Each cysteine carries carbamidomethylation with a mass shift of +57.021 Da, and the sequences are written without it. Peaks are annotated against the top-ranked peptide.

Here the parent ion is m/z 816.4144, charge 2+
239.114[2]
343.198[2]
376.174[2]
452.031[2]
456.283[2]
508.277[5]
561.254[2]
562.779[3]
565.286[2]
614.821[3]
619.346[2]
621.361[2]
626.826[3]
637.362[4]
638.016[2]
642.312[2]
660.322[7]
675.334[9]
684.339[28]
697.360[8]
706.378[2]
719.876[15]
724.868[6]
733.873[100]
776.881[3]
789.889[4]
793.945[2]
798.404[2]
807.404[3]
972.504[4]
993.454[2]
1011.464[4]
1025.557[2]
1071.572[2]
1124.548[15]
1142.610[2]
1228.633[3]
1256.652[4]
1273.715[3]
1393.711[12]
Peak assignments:
mz,ion
508.277,y4
621.361,y5 +L
972.504,y8 +TSY
1071.572,y9 +V
1142.610,y10 +A
1256.652,y11 +N
1393.711,y12 +H
697.360,y12++
239.114,b2 +TH
376.174,b3 +H
561.254,b5 +NA
660.322,b6 +V
1011.464,b9 +TSY
1124.548,b10 +L
562.779,b10++
626.826,b11++ +K
684.339,b12++ +D
733.873,b13++ +V
642.312,b6-H2O
993.454,b9-H2O
675.334,b12-H2O++
724.868,b13-H2O++
807.404,parent-H2O++
343.198,internal KDV
456.283,internal LKDV
Rank 1: THHNAVTSYLKDVF 99%
Modified residues: none
Molecular formula: C74H110N20O22
Theoretical neutral mass: 1630.8104 Da
Precursor mass error: +2.4 ppm
Share of listed intensity explained: 82%
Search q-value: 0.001

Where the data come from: Proteins were digested with trypsin. Acquired on LTQ Orbitrap with CID.